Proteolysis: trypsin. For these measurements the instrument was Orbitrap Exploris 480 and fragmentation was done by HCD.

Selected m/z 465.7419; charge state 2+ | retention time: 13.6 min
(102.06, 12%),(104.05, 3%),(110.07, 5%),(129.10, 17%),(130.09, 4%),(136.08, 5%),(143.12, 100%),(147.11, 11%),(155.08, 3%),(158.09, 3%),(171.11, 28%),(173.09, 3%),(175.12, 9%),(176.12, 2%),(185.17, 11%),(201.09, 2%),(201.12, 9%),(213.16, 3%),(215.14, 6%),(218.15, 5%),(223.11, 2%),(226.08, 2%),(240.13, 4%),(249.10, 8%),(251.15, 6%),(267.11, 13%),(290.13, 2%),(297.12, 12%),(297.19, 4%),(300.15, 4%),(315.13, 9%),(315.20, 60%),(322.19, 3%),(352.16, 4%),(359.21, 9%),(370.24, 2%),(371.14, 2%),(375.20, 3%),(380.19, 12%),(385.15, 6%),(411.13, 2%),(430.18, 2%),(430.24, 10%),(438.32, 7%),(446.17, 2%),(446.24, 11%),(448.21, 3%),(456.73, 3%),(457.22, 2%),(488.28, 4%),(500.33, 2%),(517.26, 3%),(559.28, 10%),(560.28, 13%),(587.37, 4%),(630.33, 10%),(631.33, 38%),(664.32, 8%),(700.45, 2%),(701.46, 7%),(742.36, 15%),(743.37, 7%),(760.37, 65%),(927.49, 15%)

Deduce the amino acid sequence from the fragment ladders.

Precursor record: m/z 465.7419 | charge 2+ | neutral mass 929.469 Da.

y fragments, read from the C-terminus, starting with one water and one proton (19.018):
y1 147.11: +128.09 = K
y2 218.15: +71.04 = A
y3 315.20: +97.05 = P
y4 446.24: +131.04 = M
y5 560.28: +114.04 = N
y6 631.33: +71.05 = A
y7 760.37: +129.04 = E
Gap from the last y ion to MH+: 170.11 = possibly A + V, or G + L/I

Stepping through the b ions from the N-terminus, beginning from a proton (1.007):
b2 171.11: +170.10 = possibly A + V, or G + L/I
b3 300.15: +129.04 = E

Sequence with mass gaps: (170.10 Da)EANMPAK.

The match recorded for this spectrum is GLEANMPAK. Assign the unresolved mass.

170.10 = GL (calculated 170.106)
The peptide's calculated mass is 929.464 Da.

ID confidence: 0.99
Peak assignments:
mz,ion
102.06,imm. E
104.05,imm. M
129.10,y1-H2O+
130.09,y1-NH3+
143.12,a2+
147.11,y1+
171.11,b2+
173.09,int. EA-CO
201.09,int. EA
201.12,y2-NH3+
218.15,y2+
297.19,y3-H2O+
300.15,b3+
315.20,y3+
446.17,int. EANM
446.24,y4+
457.22,precursor-NH3++
560.28,y5+
631.33,y6+
742.36,y7-H2O+
760.37,y7+
Likely co-fragmented peptide: LVEKPSIAEAPSR [z=3] - y1+ 175.12, b2+ 213.16, y3+ 359.21, y4+ 430.24, y5+ 559.28, y6+ 630.33, y9+ 927.49